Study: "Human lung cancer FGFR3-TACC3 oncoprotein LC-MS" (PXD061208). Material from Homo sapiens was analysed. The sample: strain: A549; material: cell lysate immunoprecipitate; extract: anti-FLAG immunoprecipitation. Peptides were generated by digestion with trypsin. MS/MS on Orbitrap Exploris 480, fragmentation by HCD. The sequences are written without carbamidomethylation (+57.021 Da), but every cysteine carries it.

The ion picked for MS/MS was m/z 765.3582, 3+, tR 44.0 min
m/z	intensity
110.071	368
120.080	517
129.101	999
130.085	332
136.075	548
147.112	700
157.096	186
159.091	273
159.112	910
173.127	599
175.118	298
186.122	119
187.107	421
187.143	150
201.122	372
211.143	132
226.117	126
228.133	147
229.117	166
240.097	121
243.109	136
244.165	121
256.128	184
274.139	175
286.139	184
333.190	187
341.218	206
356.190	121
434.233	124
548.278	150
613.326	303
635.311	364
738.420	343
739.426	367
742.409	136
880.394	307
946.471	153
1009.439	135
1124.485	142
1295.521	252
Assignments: {"y1-H2O": 129.101, "y1-NH3": 130.085, "y1": 147.112, "int. GV": 157.096, "Imm-W": 159.091, "a2": 159.112, "int. SI-CO": 173.127, "b2": 187.107, "int. SI": 201.122, "int. NI": 228.133, "int. QN": 243.109, "b3-H2O": 256.128, "b3": 274.139, "y2": 333.190, "int. IQN": 356.190, "y3": 434.233, "y4": 548.278, "y5": 635.311, "b7": 742.409, "y7": 880.394, "y8": 1009.439, "y11": 1295.521}
Proposed sequence: SVSIQNITGVGNDENMSNTWK
Probability correct: 99%
Modifications: none; Elemental formula: C95H152N28O36S; Theoretical neutral mass: 2293.0645 Da; Source protein: A-kinase anchor protein 13 (AKAP13, Q12802); Residues: 1904-1924; Species: Homo sapiens; Precursor neutral mass: 2293.053 Da